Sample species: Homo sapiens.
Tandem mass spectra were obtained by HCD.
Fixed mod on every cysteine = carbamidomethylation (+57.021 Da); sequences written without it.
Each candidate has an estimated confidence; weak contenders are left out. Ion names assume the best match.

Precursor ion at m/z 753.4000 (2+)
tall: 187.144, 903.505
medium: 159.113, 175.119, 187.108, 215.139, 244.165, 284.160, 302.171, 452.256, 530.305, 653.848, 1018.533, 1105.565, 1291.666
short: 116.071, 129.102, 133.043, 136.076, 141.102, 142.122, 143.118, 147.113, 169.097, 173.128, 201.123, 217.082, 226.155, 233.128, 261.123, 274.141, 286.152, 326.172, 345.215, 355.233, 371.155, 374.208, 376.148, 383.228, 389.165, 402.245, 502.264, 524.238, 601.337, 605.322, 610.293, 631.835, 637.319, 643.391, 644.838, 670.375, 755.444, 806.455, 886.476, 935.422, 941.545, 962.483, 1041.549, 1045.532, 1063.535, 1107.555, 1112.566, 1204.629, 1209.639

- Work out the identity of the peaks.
  y1 175.12
y3 402.25
y4 530.31
y5 643.39
y6 806.46
y7 903.51
y7^2+ 452.26
y8 1018.53
y9 1105.57
y10 1204.63
y11 1291.67
b2 215.14
b3 302.17
y2-NH3 286.15
y7-NH3 886.48
b3-H2O 284.16
b4-H2O 383.23
a2 187.14
internal SV-CO 159.11
internal SV-H2O 169.10
internal SV 187.11
internal PY-CO 233.13
internal PY 261.12
internal SVS 274.14
internal PYI 374.21
internal DPY 376.15
internal SVSD 389.17
internal PYIQ 502.26
internal PYIQV 601.34
Y immonium 136.08

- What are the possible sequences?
  TISVSDPYIQVQR
How sure: very high, 99%
Probable co-eluting peptide: SLPPAEELPVETPK [z=2] - y1 147.11, b2 201.12, y2 244.17, y3 345.22, y6 670.38, y9 1041.55, y11 1209.64